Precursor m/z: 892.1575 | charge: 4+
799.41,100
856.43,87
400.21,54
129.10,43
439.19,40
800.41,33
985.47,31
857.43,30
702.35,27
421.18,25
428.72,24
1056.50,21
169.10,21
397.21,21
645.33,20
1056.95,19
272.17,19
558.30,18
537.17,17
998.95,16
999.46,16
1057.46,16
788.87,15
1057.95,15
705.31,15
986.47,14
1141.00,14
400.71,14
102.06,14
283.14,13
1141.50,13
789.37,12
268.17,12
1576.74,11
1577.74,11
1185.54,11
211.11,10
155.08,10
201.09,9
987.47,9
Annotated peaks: no ion series assigned
Likeliest peptide: unassigned
Measured neutral mass: 3564.601 Da

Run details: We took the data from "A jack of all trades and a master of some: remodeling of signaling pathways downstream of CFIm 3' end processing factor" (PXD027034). The sample under study is from Homo sapiens. Recorded for this sample: material: cultured cells (cell line). Spectra from Q Exactive HF. Fragment masses are of low resolution, good to about 0.5 m/z.